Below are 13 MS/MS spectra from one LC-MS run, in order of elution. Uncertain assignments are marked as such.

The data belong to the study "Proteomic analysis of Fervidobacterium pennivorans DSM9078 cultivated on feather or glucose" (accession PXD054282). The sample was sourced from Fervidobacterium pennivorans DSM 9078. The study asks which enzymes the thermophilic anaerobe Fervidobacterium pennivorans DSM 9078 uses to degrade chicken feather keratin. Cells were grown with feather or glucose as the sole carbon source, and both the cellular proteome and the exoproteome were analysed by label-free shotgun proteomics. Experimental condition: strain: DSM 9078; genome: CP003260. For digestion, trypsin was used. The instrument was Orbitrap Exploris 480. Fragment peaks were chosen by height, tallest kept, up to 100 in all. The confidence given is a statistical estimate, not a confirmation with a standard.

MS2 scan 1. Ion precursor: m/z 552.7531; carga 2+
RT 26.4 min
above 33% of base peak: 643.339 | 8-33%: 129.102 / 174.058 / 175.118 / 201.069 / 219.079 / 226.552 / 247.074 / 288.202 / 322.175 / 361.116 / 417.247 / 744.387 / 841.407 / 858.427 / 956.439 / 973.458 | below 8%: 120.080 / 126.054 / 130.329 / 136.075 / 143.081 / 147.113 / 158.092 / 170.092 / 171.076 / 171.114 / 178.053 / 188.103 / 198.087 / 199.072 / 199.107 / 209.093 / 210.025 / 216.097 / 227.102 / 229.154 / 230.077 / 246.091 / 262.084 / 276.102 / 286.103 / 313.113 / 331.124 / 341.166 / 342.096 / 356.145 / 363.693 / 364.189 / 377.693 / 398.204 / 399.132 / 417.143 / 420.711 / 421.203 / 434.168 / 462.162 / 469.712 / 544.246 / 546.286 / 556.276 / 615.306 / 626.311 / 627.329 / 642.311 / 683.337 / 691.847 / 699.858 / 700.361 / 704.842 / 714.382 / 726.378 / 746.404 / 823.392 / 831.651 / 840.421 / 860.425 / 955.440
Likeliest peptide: MDNTPEEIR [99%]
Mass error: -0.1 ppm
Stretches of unproven order: none
Identified fragments:
158.09 y_1-NH3
171.11 internal TP-CO
175.12 y_1
188.10 internal NT-CO
198.09 internal NT-H2O
199.11 internal TP
209.09 internal PE-H2O
216.10 internal NT
219.08 a_2
227.10 internal PE
230.08 internal DN
247.07 b_2
288.20 y_2
313.11 internal DNT-H2O
322.18 y_5^2
331.12 internal DNT
356.15 internal PEE
361.12 b_3
363.69 y_6-H2O^2
364.19 y_6-NH3^2
417.25 y_3
420.71 y_7-H2O^2
421.20 y_7-NH3^2
434.17 a_4
462.16 b_4
546.29 y_4
626.31 y_5-NH3
643.34 y_5
726.38 y_6-H2O
744.39 y_6
840.42 y_7-H2O
841.41 y_7-NH3
858.43 y_7
955.44 y_8-H2O
956.44 y_8-NH3
973.46 y_8

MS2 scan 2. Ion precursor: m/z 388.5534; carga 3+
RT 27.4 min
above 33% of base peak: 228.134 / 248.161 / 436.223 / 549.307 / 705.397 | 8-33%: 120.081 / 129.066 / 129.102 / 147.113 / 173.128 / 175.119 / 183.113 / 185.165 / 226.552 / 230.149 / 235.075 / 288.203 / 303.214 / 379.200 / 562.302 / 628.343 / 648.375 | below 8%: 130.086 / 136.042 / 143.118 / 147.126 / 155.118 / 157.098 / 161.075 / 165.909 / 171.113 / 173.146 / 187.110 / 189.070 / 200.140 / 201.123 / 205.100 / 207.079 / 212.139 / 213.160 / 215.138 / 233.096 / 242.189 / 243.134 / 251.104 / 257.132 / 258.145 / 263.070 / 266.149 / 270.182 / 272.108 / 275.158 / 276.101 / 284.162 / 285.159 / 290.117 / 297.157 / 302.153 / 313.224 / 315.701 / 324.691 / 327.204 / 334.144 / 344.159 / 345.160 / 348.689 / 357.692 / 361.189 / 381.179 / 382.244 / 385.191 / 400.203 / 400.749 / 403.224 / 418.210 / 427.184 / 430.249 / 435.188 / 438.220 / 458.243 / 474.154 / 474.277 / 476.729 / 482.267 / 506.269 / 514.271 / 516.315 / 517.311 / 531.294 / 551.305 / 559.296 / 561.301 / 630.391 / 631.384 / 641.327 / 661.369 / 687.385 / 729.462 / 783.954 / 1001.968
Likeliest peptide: TVM[Dioxidation]AVLVDKR [40%]
Identified fragments:
173.13 a_2
175.12 y_1
183.11 b_2-H2O
201.12 b_2
303.21 y_2
315.70 y_5^2
400.75 y_7^2
435.19 b_4
482.27 y_8^2
517.31 y_4
630.39 y_5
729.46 y_6

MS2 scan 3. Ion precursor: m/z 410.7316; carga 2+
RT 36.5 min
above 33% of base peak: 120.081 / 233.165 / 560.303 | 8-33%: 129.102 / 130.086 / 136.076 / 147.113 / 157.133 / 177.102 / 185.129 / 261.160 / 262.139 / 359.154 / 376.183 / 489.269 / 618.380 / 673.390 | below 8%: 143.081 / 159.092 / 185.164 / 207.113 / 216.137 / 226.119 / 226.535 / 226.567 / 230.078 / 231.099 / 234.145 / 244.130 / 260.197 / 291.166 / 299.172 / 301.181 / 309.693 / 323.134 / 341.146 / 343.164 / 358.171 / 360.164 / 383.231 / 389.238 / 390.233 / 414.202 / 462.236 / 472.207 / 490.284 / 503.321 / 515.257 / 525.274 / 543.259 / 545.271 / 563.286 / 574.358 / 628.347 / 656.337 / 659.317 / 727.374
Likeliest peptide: FIAINDK [99%]
Mass error: -0.5 ppm
Stretches of unproven order: none
Identified fragments:
120.08 imm F
129.10 y_1-H2O
130.09 y_1-NH3
147.11 y_1
157.13 internal IA-CO
185.13 internal IA
230.08 internal ND
233.17 a_2
244.13 y_2-H2O
261.16 b_2
262.14 y_2
299.17 internal AIN
343.16 internal IND
358.17 y_3-H2O
359.15 y_3-NH3
376.18 y_3
489.27 y_4
560.30 y_5
656.34 b_6-H2O
673.39 y_6

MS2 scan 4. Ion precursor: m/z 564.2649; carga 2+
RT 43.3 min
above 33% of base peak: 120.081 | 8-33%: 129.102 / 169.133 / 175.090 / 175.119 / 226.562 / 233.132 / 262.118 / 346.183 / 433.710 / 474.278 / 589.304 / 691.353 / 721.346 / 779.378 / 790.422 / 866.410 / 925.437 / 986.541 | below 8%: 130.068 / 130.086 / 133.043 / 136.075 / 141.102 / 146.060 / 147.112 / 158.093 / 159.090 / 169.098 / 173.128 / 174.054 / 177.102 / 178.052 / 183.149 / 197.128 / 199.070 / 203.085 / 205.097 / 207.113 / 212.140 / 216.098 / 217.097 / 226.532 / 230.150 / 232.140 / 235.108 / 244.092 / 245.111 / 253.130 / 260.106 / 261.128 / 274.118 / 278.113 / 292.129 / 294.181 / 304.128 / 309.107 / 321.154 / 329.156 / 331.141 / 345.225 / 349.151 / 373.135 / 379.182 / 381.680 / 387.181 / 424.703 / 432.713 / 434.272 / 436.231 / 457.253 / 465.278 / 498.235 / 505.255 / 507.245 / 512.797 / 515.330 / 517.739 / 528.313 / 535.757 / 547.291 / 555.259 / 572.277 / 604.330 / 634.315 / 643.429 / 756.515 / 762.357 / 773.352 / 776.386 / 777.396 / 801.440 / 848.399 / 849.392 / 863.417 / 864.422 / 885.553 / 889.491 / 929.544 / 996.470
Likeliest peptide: MAGFSSSDGLR [85%]
Mass error: +6.7 ppm
Stretches of unproven order: S6-D8, G9-L10
Identified fragments:
120.08 imm F
158.09 y_1-NH3
175.09 a_2
175.12 y_1
203.09 b_2
260.11 b_3
274.12 internal GFS-H2O
292.13 internal GFS
345.23 y_3
555.26 prec-H2O^2
634.32 y_6
721.35 y_7
925.44 y_9
996.47 y_10

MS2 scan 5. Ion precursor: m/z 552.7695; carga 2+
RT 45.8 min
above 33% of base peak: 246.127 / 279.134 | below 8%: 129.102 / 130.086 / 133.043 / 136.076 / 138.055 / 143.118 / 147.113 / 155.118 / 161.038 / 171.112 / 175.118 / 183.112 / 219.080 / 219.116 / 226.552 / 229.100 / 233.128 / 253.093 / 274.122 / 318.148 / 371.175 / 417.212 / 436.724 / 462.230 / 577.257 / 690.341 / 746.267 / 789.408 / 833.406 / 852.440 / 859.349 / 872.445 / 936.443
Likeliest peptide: DHDTGYGLVK [65%]
Identified fragments:
129.10 y_1-H2O
130.09 y_1-NH3
136.08 imm Y
147.11 y_1
253.09 b_2
746.27 b_7
852.44 y_8
859.35 b_8

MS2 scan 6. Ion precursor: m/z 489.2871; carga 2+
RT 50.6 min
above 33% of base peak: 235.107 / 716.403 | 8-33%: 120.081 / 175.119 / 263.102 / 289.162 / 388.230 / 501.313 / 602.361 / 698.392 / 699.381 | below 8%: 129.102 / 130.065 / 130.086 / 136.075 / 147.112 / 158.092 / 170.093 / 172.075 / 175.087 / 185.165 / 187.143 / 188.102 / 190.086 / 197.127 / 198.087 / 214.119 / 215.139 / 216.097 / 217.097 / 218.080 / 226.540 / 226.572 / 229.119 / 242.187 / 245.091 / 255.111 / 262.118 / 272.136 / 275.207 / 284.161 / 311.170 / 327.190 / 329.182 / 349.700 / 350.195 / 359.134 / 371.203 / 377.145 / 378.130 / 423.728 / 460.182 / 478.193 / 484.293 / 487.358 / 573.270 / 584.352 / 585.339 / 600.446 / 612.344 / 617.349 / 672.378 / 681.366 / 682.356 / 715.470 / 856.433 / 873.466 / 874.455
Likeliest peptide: DFDIVIKK [60%]
Identified fragments:
120.08 imm F
129.10 y_1-H2O
130.09 y_1-NH3
147.11 y_1
235.11 a_2
245.09 b_2-H2O
263.10 b_2
275.21 y_2
378.13 b_3
487.36 y_4
600.45 y_5
715.47 y_6

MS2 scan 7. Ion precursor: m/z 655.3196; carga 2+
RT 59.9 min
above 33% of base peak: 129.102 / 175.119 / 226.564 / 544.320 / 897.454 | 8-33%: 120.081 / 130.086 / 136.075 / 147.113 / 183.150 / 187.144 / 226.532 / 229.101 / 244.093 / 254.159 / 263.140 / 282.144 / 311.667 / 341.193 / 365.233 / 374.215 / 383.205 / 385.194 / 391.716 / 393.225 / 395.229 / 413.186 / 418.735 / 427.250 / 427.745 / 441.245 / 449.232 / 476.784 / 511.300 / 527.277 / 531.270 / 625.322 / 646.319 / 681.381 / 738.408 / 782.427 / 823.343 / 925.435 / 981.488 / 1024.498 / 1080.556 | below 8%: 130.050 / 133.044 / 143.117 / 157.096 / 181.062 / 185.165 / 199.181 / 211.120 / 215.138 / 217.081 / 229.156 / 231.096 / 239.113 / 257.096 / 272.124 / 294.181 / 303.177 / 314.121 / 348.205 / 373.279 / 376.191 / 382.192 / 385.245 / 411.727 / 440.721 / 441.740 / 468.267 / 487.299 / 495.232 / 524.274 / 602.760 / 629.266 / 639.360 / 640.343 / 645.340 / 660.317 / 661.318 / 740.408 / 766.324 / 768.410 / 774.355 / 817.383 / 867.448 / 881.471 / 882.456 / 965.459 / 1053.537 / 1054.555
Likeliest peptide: C[Pyro-carbamidomethyl]IGVDTHGLAQR [75%]
Identified fragments:
175.12 y_1
229.10 a_2
257.10 b_2
272.12 internal GVD
303.18 y_2
314.12 b_3
341.19 y_6^2
374.22 y_3
383.21 y_7-NH3^2
391.72 y_7^2
413.19 b_4
440.72 y_8-NH3^2
449.23 y_8^2
487.30 y_4
495.23 b_10-H2O^2
527.28 y_10^2
544.32 y_5
629.27 b_6
646.32 prec-H2O^2
681.38 y_6
766.32 b_7
782.43 y_7
823.34 b_8
897.45 y_8
1053.54 y_10

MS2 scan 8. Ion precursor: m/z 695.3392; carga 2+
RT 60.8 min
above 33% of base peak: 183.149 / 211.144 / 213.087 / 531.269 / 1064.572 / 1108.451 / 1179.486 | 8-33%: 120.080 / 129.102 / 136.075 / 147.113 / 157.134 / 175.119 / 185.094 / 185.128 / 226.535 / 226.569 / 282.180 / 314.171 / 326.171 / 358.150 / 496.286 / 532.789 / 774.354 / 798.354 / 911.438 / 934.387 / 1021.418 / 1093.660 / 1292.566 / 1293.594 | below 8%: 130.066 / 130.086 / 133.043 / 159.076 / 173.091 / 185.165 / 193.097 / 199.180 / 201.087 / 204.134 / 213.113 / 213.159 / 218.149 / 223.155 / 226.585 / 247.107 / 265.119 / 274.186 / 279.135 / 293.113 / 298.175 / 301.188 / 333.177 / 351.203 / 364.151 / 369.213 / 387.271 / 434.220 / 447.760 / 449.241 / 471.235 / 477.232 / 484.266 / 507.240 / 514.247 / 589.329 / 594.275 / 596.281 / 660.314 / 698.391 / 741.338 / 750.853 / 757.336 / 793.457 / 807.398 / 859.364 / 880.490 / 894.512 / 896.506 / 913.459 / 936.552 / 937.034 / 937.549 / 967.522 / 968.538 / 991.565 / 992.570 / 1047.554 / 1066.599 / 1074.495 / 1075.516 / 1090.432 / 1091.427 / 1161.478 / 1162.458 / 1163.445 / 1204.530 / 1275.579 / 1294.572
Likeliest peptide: LAEYLGFSSSDAK as its M+2 isotope [90%]
Stretches of unproven order: L1-A2
Identified fragments:
120.08 imm F
129.10 y_1-H2O
130.09 y_1-NH3
136.08 imm Y
147.11 y_1
157.13 a_2
185.13 b_2
218.15 y_2
314.17 b_3
333.18 y_3
449.24 a_4
477.23 b_4
507.24 y_5
594.28 y_6
741.34 y_7
798.35 y_8
911.44 y_9
1074.50 y_10

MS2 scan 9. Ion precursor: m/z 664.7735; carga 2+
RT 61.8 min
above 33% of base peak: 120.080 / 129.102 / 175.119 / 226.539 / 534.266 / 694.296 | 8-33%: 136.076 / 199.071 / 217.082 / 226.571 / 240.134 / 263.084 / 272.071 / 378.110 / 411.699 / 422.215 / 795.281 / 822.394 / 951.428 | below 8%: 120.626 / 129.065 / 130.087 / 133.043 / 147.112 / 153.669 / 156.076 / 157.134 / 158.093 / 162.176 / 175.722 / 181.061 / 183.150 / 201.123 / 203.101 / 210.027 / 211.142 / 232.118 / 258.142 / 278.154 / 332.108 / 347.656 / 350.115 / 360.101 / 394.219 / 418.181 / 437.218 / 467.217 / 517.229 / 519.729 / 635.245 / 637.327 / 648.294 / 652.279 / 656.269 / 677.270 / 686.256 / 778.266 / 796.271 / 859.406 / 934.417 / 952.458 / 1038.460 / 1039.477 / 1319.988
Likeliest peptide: C[Pyro-carbamidomethyl]FSEKC[Carbamidomethyl]PFDR [75%]
Identified fragments:
120.08 imm F
133.04 imm C(cam)
158.09 y_1-NH3
175.12 y_1
199.07 internal SE-H2O
217.08 internal SE
240.13 internal EK-H2O
258.14 internal EK
263.08 a_2
347.66 y_5^2
350.12 a_3
360.10 b_3-H2O
378.11 b_3
411.70 y_6^2
437.22 y_3
467.22 y_7-H2O^2
519.73 y_8^2
534.27 y_4
635.25 b_5
656.27 prec-NH3^2
677.27 y_5-NH3
694.30 y_5
778.27 b_6-NH3
795.28 b_6
822.39 y_6
934.42 y_7-NH3
951.43 y_7
1038.46 y_8

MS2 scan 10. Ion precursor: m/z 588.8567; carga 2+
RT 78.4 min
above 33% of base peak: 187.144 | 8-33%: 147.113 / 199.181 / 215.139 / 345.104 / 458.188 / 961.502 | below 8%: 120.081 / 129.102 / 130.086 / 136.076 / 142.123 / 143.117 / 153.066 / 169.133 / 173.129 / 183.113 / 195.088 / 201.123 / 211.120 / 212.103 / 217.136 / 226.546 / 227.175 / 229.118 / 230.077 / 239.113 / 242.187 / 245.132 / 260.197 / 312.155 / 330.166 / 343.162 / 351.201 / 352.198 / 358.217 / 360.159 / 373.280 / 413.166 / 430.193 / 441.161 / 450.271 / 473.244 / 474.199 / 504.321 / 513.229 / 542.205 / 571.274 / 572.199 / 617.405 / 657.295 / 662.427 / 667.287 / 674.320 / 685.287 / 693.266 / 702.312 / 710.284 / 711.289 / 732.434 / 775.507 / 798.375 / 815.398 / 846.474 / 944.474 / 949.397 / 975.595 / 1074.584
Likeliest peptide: LSEAIVIVGFK as its M+1 isotope [90%]
Stretches of unproven order: L1-S2, V6-I7, G9-F10
Identified fragments:
120.08 imm F
129.10 y_1-H2O
130.09 y_1-NH3
147.11 y_1
173.13 a_2
183.11 b_2-H2O
201.12 b_2
312.16 b_3-H2O
330.17 b_3
351.20 y_3
450.27 y_4
662.43 y_6
775.51 y_7
975.60 y_9

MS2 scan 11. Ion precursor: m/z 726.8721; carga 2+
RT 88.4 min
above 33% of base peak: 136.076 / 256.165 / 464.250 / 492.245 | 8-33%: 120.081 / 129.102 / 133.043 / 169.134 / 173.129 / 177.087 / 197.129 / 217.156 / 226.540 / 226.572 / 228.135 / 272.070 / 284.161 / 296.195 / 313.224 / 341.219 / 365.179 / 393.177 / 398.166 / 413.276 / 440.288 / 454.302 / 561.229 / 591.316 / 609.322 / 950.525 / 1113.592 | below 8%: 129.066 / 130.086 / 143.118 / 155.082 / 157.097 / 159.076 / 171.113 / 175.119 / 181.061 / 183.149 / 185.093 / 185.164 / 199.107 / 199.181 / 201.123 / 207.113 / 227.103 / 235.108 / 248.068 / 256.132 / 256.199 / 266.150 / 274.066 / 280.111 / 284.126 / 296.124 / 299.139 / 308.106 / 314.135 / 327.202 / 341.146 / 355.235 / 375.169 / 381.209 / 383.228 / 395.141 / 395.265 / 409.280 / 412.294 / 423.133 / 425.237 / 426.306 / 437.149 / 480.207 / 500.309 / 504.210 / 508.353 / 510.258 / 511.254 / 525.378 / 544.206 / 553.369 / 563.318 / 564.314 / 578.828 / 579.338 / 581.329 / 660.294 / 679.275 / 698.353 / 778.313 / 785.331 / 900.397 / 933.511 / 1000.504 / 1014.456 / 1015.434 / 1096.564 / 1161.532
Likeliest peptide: LGGLIVGPENYYAS [90%]
Mass error: +0.0 ppm
Stretches of unproven order: L1-G2, G7-N10, A13-S14
Identified fragments:
136.08 imm Y
143.12 a_2
159.08 y_2-H2O
171.11 b_2
177.09 y_2
228.14 b_3
284.13 internal GPE
313.22 a_4
341.15 internal PEN
341.22 b_4
398.17 internal GPEN
426.31 a_5
454.30 b_5
504.21 internal PENY
525.38 a_6
553.37 b_6
933.51 b_10-NH3
950.53 b_10
1096.56 b_11-NH3
1113.59 b_11

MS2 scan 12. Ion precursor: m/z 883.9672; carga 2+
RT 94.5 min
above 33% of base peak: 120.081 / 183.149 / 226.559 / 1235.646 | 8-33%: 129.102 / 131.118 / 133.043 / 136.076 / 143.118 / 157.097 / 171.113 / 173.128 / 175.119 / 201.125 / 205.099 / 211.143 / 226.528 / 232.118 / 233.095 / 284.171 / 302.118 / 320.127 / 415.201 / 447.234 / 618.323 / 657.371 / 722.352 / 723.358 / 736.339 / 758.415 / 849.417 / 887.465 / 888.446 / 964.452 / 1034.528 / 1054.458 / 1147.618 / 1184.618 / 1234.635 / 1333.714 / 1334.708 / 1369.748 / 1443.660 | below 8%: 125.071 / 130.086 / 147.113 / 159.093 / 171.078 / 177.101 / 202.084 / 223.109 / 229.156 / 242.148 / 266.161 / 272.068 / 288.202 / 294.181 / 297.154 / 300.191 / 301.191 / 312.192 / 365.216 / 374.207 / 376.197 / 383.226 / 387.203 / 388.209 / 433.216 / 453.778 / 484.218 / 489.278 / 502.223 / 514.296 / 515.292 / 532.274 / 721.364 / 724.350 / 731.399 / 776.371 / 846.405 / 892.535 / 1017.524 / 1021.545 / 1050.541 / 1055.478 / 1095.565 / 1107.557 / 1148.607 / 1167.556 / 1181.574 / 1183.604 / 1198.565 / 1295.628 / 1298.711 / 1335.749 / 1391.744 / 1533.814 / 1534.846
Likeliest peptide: TMSLVSIFETPLYHK as its M+1 isotope [99%]
Stretches of unproven order: T1-M2, P11-L12
Identified fragments:
120.08 imm F
129.10 y_1-H2O
130.09 y_1-NH3
136.08 imm Y
147.11 y_1
205.10 a_2
233.10 b_2
266.16 y_2-H2O
284.17 y_2
294.18 internal TPL-H2O
300.19 internal SLV
302.12 b_3-H2O
312.19 internal TPL
320.13 b_3
374.21 internal PLY
415.20 b_4-H2O
433.22 b_4
447.23 y_3
532.27 b_5
657.37 y_5
758.42 y_6
887.47 y_7
1034.53 y_8
1147.62 y_9
1234.64 y_10
1235.65 y_10 M+1
1333.71 y_11
1334.71 y_11 M+1
1533.81 y_13

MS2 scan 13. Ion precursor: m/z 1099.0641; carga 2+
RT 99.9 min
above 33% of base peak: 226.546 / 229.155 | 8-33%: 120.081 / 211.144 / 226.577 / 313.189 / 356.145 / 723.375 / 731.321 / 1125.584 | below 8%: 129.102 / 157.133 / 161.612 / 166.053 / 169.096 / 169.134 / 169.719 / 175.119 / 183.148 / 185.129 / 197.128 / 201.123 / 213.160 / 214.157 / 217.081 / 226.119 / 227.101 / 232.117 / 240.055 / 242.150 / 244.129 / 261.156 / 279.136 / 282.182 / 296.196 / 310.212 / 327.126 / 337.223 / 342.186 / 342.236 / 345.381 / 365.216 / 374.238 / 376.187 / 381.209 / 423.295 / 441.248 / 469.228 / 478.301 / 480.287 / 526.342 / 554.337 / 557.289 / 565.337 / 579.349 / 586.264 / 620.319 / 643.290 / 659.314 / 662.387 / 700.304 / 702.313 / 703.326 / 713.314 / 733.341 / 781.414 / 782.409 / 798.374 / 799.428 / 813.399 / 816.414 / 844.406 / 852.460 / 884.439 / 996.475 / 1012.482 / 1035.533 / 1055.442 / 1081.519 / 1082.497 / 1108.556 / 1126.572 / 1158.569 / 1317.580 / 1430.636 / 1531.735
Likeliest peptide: AIQIGGPSGAC[Carbamidomethyl]LPEELFDLPL [85%]
Mass error: -0.0 ppm
Stretches of unproven order: A1-I2, I4-G9, P13-D18, P20-L21
Identified fragments:
120.08 imm F
157.13 a_2
185.13 b_2
211.14 y_2-H2O
229.16 y_2
313.19 b_3
342.24 y_3
356.15 internal PEE
376.19 internal LFD
469.23 internal LPEE
586.26 internal PSGAC[Carbamidomethyl]L
731.32 internal PEELFD
781.41 b_9
852.46 b_10
1012.48 b_11
1108.56 b_12-NH3
1125.58 b_12